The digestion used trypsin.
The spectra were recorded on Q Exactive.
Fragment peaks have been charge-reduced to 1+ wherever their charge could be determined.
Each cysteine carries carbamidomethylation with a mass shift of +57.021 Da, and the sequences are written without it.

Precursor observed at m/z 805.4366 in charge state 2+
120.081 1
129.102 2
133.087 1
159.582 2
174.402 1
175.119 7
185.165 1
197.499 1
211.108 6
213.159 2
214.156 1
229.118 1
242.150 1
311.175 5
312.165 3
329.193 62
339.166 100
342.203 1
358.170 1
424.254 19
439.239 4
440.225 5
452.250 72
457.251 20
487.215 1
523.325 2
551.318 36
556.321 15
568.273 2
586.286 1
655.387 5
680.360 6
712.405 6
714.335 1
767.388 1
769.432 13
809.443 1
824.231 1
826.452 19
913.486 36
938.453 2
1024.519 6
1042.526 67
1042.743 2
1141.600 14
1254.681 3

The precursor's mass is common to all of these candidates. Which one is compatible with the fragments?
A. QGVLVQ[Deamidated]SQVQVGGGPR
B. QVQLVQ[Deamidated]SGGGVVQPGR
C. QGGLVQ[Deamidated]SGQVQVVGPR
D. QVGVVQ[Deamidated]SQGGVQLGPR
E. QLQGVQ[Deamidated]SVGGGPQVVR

Candidate B, QVQLVQ[Deamidated]SGGGVVQPGR. Number of matched b and y ions: 3 for A, 12 for B, 4 for C, 2 for D and 5 for E.

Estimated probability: 0.99
Explained peaks:
  175.119 y1
  329.193 y3
  457.251 y4
  556.321 y5
  655.387 y6
  712.405 y7
  769.432 y8
  826.452 y9
  913.486 y10
  1042.526 y11
  1141.600 y12
  1254.681 y13
  312.165 y3-NH3
  439.239 y4-H2O
  440.225 y4-NH3
  1024.519 y11-H2O
  211.108 b2-NH3
  339.166 b3-NH3
  452.250 b4-NH3
  551.318 b5-NH3
  680.360 b6-NH3
  767.388 b7-NH3
  938.453 b10-NH3
  185.165 int LV-CO
  213.159 int LV
  214.156 int QL-CO
  229.118 int VQ[Deamidated]
  242.150 int QL
  342.203 int LVQ[Deamidated]
  424.254 int VVQP